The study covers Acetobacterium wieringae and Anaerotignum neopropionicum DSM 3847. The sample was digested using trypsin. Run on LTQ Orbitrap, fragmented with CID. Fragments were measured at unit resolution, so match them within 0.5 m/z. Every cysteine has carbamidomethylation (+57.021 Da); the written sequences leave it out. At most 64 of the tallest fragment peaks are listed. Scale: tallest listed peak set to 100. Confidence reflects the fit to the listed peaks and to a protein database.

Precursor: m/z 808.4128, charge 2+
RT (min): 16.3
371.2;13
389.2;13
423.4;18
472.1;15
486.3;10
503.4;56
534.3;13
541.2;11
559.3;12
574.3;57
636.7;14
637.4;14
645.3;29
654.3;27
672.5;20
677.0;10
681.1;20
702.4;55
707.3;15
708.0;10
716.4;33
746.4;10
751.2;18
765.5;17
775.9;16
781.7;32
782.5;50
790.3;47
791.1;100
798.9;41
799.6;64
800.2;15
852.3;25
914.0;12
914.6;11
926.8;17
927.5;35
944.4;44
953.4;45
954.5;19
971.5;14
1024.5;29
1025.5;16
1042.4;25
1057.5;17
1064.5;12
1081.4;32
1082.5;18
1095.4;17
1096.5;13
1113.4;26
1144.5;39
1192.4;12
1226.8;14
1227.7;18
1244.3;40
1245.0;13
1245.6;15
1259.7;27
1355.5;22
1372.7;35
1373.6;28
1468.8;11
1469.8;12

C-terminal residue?
K, lysine.

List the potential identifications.
IAATDSLQNGAANQNK, probability 90%

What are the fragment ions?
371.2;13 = y3-H2O
389.2;13 = y3
423.4;18 = none
472.1;15 = b5
486.3;10 = none
503.4;56 = y4
534.3;13 = none
541.2;11 = b6-H2O
559.3;12 = b6
574.3;57 = y5
636.7;14 = none
637.4;14 = none
645.3;29 = y6
654.3;27 = b7-H2O
672.5;20 = b7
677.0;10 = none
681.1;20 = y13++
702.4;55 = y7
707.3;15 = none
708.0;10 = none
716.4;33 = y14++
746.4;10 = none
751.2;18 = none
765.5;17 = none
775.9;16 = none
781.7;32 = none
782.5;50 = none
790.3;47 = none
791.1;100 = none
798.9;41 = none
799.6;64 = parent-H2O++
800.2;15 = none
852.3;25 = none
914.0;12 = none
914.6;11 = b9
926.8;17 = none
927.5;35 = none
944.4;44 = y9
953.4;45 = b10-H2O
954.5;19 = b10-H2O iso1
971.5;14 = b10
1024.5;29 = b11-H2O
1025.5;16 = none
1042.4;25 = b11
1057.5;17 = y10
1064.5;12 = none
1081.4;32 = none
1082.5;18 = none
1095.4;17 = b12-H2O
1096.5;13 = none
1113.4;26 = b12
1144.5;39 = y11
1192.4;12 = none
1226.8;14 = none
1227.7;18 = b13
1244.3;40 = none
1245.0;13 = none
1245.6;15 = none
1259.7;27 = y12
1355.5;22 = b14
1372.7;35 = none
1373.6;28 = none
1468.8;11 = none
1469.8;12 = b15

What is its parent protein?
Chemotaxis protein CheA (cheA_1, A0A136WC50, Anaerotignum neopropionicum), residues 270 to 285.

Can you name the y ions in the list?
y3, y4, y5, y6, y7, y9, y10, y11, y12, y13 and y14.